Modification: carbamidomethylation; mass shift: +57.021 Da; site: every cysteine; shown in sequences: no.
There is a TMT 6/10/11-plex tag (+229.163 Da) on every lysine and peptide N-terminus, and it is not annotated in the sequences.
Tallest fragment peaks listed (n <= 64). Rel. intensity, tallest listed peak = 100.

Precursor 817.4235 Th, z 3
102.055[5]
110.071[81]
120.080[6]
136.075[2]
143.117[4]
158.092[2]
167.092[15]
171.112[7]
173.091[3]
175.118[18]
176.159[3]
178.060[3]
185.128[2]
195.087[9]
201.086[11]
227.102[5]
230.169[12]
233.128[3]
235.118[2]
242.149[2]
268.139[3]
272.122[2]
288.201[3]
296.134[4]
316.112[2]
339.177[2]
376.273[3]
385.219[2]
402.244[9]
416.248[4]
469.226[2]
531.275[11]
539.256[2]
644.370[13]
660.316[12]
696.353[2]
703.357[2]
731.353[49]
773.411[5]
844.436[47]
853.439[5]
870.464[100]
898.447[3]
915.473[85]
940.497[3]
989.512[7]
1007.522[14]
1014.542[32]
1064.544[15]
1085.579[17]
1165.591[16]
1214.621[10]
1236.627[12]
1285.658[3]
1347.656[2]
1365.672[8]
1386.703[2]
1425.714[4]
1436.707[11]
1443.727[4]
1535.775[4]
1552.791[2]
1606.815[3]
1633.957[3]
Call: WDEAIAVAEATGHPELENLR (prob. 0.99)
Molecular formula: C105[13C]4H169N28[15N]O35
Theoretical neutral mass: 2449.2440 Da
Precursor error: +1.9 ppm
Matched intensity: 95%
Backbone bonds with an ion: 18 of 19
Source protein: Intraflagellar transport protein 172 homolog (NEMVEDRAFT_v1g169781, A7SES7)
Order taken from the database: L16-E17
Peak assignments: 175.118 y1 | 288.201 y2 | 402.244 y3 | 644.370 y5 | 773.411 y6 | 870.464 y7 | 1007.522 y8 | 1064.544 y9 | 1165.591 y10 | 1236.627 y11 | 1365.672 y12 | 1436.707 y13 | 1535.775 y14 | 1606.815 y15 | 416.248 b1 | 531.275 b2 | 660.316 b3 | 731.353 b4 | 844.436 b5 | 915.473 b6 | 1014.542 b7 | 1085.579 b8 | 1214.621 b9 | 1285.658 b10 | 1386.703 b11 | 1443.727 b12 | 158.092 y1-NH3 | 385.219 y3-NH3 | 853.439 y7-NH3 | 989.512 y8-H2O | 1347.656 y12-H2O | 1425.714 b12-H2O | 703.357 a4 | 143.117 AV-CO internal | 167.092 GH-CO internal | 171.112 AV internal | 173.091 AT internal | 185.128 AI internal | 195.087 GH internal | 201.086 EA internal | 227.102 PE internal | 235.118 HP internal | 242.149 AVA internal | 272.122 AEA internal | 296.134 TGH internal | 316.112 DEA internal | 469.226 PELE internal | 696.353 PELENL internal | 102.055 imm. E | 110.071 imm. H | 230.169 cleaved tag

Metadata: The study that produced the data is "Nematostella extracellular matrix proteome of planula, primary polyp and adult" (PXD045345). In terms of species, the sample is from Nematostella vectensis. Sample details: material: decellularized mesoglea (extracellular matrix). Proteins were cut into peptides with trypsin. Data acquired on Q Exactive.